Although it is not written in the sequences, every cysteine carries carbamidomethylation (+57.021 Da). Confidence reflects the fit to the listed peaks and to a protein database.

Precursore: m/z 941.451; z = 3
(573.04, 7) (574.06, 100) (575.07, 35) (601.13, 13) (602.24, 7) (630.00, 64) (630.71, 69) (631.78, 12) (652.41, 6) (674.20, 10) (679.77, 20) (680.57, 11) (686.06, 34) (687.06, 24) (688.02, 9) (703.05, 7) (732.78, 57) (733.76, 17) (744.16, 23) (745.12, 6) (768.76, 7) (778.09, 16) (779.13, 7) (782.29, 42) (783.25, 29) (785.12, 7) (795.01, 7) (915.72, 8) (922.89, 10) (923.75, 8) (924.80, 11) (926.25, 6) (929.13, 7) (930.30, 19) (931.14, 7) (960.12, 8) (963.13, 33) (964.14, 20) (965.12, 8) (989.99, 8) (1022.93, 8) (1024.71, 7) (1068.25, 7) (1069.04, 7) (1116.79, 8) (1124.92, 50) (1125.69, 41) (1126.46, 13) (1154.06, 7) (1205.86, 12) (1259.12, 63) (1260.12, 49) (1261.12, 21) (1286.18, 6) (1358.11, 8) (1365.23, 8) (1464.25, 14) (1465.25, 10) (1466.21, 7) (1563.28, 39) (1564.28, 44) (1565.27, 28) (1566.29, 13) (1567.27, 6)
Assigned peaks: 574.06 = y5, 744.16 = y7, 960.12 = y9, 1259.12 = y12, 630.00 = y12^2, 679.77 = y13^2, 930.30 = y18^2, 1022.93 = y20^2, 778.09 = b6, 963.13 = b8, 1365.23 = b12, 1464.25 = b13, 732.78 = b13^2, 1563.28 = b14, 782.29 = b14^2, 1068.25 = b20^2, 1124.92 = b21^2, 922.89 = b17-H2O^2, 575.07 = y5 iso1, 745.12 = y7 iso1, 779.13 = b6 iso1, 964.14 = b8 iso1, 1260.12 = y12 iso1, 1465.25 = b13 iso1, 1564.28 = b14 iso1
Likeliest peptide: LFPCLFGQPSSMVVPSDSEGLPSDQK, 0.90
Formula: C124H192N30O41S2 | Calculated mass: 2821.3303 Da | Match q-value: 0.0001 | Residues the ladder does not order: L1-F6, G7-Q8, P9-M12, P15-D17, S18-E19, P22-K26

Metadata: Protease for the digest: trypsin. The technique used to fragment the peptides was CID. Fragment m/z values are accurate only to about 0.5.